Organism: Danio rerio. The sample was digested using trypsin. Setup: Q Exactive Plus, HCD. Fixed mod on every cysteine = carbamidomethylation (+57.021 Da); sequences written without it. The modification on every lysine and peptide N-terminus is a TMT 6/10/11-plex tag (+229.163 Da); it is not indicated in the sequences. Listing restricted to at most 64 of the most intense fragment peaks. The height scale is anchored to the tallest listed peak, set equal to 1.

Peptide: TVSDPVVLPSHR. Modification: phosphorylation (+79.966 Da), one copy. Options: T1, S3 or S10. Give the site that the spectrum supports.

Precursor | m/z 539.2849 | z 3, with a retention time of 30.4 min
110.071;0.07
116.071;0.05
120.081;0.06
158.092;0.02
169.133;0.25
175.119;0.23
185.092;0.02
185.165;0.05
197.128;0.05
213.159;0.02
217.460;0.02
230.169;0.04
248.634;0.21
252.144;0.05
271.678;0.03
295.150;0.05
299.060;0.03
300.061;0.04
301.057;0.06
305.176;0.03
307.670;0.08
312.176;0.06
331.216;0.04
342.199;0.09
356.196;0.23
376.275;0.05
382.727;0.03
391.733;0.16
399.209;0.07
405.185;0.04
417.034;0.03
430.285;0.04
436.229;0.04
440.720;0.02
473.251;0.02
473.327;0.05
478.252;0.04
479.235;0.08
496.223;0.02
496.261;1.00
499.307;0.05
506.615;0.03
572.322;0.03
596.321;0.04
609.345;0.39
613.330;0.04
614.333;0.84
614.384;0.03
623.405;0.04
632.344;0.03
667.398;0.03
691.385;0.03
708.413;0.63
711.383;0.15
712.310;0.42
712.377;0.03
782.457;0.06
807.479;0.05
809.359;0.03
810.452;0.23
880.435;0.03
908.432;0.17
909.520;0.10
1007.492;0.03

The modified residue is S3: TVS[+79.9663]DPVVLPSHR. Agreement with b1 at 331.216 and b2 at 430.285 is found for S3 but not for T1. Ion(s) y4 at 496.261, y6 at 708.413 and b4 at 712.310: match for S3, no match for S10.

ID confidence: 99%
Assignments: 175.119 = y1, 312.176 = y2, 399.209 = y3, 496.261 = y4, 248.634 = y4^2+, 609.345 = y5, 305.176 = y5^2+, 708.413 = y6, 807.479 = y7, 331.216 = b1, 430.285 = b2, 712.310 = b4, 809.359 = b5, 908.432 = b6, 1007.492 = b7, 158.092 = y1-NH3, 295.150 = y2-NH3, 478.252 = y4-H2O, 479.235 = y4-NH3, 691.385 = y6-NH3, 499.307 = b3-H3PO4, 614.333 = b4-H3PO4, 711.383 = b5-H3PO4, 810.452 = b6-H3PO4, 909.520 = b7-H3PO4, 880.435 = a6, 169.133 = internal PV-CO, 185.092 = internal PS, 185.165 = internal VL-CO, 197.128 = internal PV, 213.159 = internal VL, 110.071 = immonium H, 230.169 = whole tag